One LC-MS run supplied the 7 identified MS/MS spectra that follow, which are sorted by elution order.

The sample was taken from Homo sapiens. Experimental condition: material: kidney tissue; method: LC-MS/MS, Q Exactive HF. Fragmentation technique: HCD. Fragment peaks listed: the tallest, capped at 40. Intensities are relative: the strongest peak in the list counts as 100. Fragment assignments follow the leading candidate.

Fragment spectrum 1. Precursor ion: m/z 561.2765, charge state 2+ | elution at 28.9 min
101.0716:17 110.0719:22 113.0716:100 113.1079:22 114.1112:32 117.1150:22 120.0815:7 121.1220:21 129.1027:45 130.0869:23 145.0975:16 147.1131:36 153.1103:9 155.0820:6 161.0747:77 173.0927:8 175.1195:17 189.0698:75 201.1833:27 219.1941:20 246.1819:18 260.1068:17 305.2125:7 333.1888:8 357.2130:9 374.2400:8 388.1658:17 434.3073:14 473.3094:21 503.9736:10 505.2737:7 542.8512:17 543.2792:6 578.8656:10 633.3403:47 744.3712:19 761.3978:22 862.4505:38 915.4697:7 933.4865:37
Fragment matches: 161.0747 (a2), 189.0698 (b2), 633.3403 (y5), 129.1027 (y1-H2O), 862.4505 (y7), 933.4865 (y8), 147.1131 (y1), 130.0869 (y1-NH3), 761.3978 (y6), 473.3094 (y4), 744.3712 (y6-NH3), 246.1819 (y2), 260.1068 (b3), 388.1658 (int QC(cam)V), 101.0716 (imm Q), 145.0975 (int AT-CO), 357.2130 (y3-NH3), 173.0927 (int AT), 374.2400 (y3), 915.4697 (y8-H2O), 155.0820 (int AT-H2O)
Possible identities:
1) GMATQC(cam)VQVK - 99%
Mods: carbamidomethylation on C6 | Error: +1.4 ppm | Cleavages seen: 8 of 9 | Stretches of unproven order: G1-M2

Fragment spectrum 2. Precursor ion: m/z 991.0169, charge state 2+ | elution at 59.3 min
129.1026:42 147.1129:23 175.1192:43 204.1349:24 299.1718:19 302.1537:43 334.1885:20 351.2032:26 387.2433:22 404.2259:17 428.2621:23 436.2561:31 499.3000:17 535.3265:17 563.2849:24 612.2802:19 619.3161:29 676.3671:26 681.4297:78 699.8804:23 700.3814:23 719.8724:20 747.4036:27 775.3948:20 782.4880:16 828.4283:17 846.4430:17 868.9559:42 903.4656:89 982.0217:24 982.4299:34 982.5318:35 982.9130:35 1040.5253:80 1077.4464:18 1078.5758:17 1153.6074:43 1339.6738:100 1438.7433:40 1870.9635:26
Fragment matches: 1339.6738 (y12), 903.4656 (y8), 1040.5253 (y9), 302.1537 (b3), 1153.6074 (y10), 175.1192 (y1), 868.9559 (y16 2+), 1438.7433 (y13), 982.5318 (p-H2O 2+ isotope), 619.3161 (y5), 982.0217 (p-H2O 2+), 775.3948 (y14-NH3 2+), 719.8724 (y13 2+), 299.1718 (int GLQ), 828.4283 (b8), 404.2259 (y3), 846.4430 (y7), 1078.5758 (b10)
Possible identities:
1) LMGLQVGELHGNLSQTQR - 99%
Mods: none | Error: -0.9 ppm | Cleavages seen: 11 of 17 | Source protein: Probable ATP-dependent RNA helicase DDX27 (DDX27, Q96GQ7) | Stretches of unproven order: L1-M2, L4-Q5, G7-E8, N12-L13, S14-Q15, T16-Q17

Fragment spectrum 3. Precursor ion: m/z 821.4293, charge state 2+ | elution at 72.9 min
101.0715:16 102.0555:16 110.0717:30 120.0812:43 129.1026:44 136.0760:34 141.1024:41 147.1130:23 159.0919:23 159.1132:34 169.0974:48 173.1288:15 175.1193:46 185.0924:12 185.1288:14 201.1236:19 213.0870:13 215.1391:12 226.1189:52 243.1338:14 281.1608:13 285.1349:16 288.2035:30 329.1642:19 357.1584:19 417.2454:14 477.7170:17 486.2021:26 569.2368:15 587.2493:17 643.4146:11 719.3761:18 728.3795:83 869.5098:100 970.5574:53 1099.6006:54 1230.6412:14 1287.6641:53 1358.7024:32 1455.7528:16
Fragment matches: 869.5098 (y7), 728.3795 (y13 2+), 1099.6006 (y9), 1287.6641 (y11), 970.5574 (y8), 226.1189 (int PAG), 169.0974 (b2-H2O), 175.1193 (y1), 159.1132 (a2), 1358.7024 (y12), 288.2035 (y2), 486.2021 (int PAGME), 357.1584 (int PAGM), 719.3761 (y13-H2O 2+), 587.2493 (int PAGMET), 102.0555 (imm E), 1455.7528 (y13), 417.2454 (y3), 243.1338 (int EL), 1230.6412 (y10), 215.1391 (int EL-CO), 643.4146 (y5)
Possible identities:
1) SVPAGMETPELIELR - 99%
Mods: none | Error: -0.2 ppm | Cleavages seen: 11 of 14 | Source protein: Splicing factor 3B subunit 2 (SF3B2, Q13435) | Stretches of unproven order: S1-V2, P9-E10

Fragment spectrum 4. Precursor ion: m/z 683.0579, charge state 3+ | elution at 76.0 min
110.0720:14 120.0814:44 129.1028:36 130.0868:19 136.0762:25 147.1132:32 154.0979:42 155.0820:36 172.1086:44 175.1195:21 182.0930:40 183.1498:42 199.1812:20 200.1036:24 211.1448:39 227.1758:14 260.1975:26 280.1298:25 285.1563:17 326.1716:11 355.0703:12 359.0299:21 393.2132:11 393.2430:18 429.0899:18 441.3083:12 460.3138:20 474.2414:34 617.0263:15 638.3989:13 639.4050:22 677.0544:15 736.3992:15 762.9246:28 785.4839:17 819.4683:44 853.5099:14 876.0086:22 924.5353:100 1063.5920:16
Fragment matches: 924.5353 (y17 2+), 819.4683 (y15 2+), 172.1086 (a2), 183.1498 (int PL-CO), 182.0930 (b2-H2O), 211.1448 (int PL), 129.1028 (y1-H2O), 147.1132 (y1), 762.9246 (y14 2+), 260.1975 (y2), 280.1298 (b3-NH3), 200.1036 (b2), 876.0086 (y16 2+), 199.1812 (int LI-CO), 460.3138 (y4), 130.0868 (y1-NH3), 393.2430 (y7 2+), 785.4839 (y7), 677.0544 (p-H2O 3+), 227.1758 (int LI), 326.1716 (int PLD), 393.2132 (b4-NH3)
Possible identities:
1) QAPLIIRPDSGNPLDTVLK - 90%
Mods: none | Error: +2.2 ppm | Cleavages seen: 8 of 18 | Source protein: Nicotinamide phosphoribosyltransferase (NAMPT, P43490) | Stretches of unproven order: Q1-A2, I6-N12, P13-D15, T16-V17

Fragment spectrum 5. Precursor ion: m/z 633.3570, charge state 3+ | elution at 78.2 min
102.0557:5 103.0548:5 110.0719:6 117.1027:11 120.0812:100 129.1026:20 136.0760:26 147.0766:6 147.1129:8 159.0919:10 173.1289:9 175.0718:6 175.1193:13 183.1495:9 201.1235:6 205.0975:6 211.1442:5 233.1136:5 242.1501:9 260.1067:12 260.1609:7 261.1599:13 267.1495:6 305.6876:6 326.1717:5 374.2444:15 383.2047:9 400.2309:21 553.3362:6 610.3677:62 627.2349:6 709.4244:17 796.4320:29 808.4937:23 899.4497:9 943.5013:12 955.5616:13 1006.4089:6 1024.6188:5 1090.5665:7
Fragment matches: 120.0812 (imm F), 610.3677 (y5), 796.4320 (y7), 808.4937 (b8), 400.2309 (y3), 129.1026 (a2), 709.4244 (b7), 955.5616 (b9), 175.1193 (y1), 943.5013 (y8), 183.1495 (int PL-CO), 383.2047 (y3-NH3), 1090.5665 (y9), 305.6876 (y5 2+), 205.0975 (int FG), 211.1442 (int PL), 326.1717 (int PDI), 102.0557 (imm E)
Possible identities:
1) GVVKPDIVFFGEPLPQR - 90%
Mods: none | Error: +1.6 ppm | Cleavages seen: 7 of 16 | Source protein: NAD-dependent protein deacetylase sirtuin-3, mitochondrial (SIRT3, Q9NTG7) | Stretches of unproven order: G1-I7, G11-E12, P13-L14, P15-Q16

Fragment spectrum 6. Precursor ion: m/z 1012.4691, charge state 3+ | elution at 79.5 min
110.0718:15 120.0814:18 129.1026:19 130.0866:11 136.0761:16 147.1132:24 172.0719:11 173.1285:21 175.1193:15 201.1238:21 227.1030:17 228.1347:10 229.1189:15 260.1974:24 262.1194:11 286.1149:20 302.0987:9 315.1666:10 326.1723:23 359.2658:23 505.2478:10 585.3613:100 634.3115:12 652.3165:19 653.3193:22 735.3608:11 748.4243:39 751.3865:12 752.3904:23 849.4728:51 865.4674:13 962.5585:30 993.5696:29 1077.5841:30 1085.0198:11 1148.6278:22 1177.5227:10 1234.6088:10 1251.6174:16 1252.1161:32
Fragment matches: 585.3613 (y5), 849.4728 (y7), 748.4243 (y6), 1077.5841 (y9), 962.5585 (y8), 147.1132 (y1), 260.1974 (y2), 359.2658 (y3), 326.1723 (int PEV), 1148.6278 (y10), 173.1285 (int SI-CO), 201.1238 (int SI), 286.1149 (int NGN), 129.1026 (y1-H2O), 227.1030 (int PE), 136.0761 (imm Y), 229.1189 (int EV), 130.0866 (y1-NH3), 172.0719 (int NG), 228.1347 (int IN), 315.1666 (int SIN), 302.0987 (int EGD)
Possible identities:
1) (ac)-GSGLC(cam)EGDEVVSINGNPC(cam)ADLTYPEVIK - 90%
Mods: acetylation on the N-terminus, carbamidomethylation on C5 and carbamidomethylation on C18 | Error: -1.5 ppm | Cleavages seen: 9 of 27 | Source protein: Synaptopodin-2 (SYNPO2, Q9UMS6) | Stretches of unproven order: G1-C18, P24-E25

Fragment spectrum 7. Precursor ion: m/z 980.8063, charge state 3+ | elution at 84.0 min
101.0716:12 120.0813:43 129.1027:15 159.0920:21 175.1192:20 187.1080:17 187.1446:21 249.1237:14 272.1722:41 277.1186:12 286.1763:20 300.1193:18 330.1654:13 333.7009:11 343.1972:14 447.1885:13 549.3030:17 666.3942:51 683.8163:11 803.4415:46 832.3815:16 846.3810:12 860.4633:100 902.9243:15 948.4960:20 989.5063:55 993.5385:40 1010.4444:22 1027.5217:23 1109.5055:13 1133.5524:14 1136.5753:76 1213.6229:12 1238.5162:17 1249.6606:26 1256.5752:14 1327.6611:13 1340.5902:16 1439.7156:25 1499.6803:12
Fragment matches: 860.4633 (y8), 1136.5753 (y10), 989.5063 (y9), 803.4415 (y7), 120.0813 (imm F), 272.1722 (y2), 1249.6606 (y11), 159.0920 (imm W), 175.1192 (y1), 902.9243 (b16 2+), 249.1237 (a2), 343.1972 (int DKV), 1133.5524 (b10), 1109.5055 (b20-NH3 2+), 846.3810 (b15 2+), 277.1186 (b2)
Possible identities:
1) FEDKDGDKVVAGDEWLFEGPGTYIPR - 90%
Mods: none | Error: -0.2 ppm | Cleavages seen: 9 of 25 | Source protein: Major vault protein (MVP, Q14764) | Stretches of unproven order: F1-E2, D3-V10, A11-W15, P20-I24